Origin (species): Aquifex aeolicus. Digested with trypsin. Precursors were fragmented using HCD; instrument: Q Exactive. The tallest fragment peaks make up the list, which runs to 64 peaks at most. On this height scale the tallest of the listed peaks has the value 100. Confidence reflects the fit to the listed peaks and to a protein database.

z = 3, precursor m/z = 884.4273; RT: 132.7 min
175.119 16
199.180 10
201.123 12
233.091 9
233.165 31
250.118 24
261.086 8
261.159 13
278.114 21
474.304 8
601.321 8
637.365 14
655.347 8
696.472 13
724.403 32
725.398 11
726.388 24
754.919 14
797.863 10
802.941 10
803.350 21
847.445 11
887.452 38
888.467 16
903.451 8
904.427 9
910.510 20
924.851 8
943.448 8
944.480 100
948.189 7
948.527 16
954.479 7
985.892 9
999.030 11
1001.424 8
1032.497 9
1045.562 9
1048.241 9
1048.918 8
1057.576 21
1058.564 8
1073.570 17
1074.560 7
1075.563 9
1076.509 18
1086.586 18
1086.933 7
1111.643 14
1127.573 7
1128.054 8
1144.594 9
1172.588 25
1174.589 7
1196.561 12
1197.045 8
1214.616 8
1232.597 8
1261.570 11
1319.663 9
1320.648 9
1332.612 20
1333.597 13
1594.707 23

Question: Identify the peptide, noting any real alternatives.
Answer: LFEEERVENDAFDIGYSYTVVR, 0.99

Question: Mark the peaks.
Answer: 175.12 (y1) | 201.12 (int(TV)) | 233.17 (a2) | 261.16 (b2) | 474.30 (y4) | 637.37 (y5) | 724.40 (y6) | 797.86 (b13^2+) | 887.45 (y7) | 903.45 (b7) | 944.48 (y8) | 1032.50 (b8) | 1057.58 (y9) | 1172.59 (y10) | 1261.57 (b10) | 1319.66 (y11) | 1332.61 (b11) | 1594.71 (b13)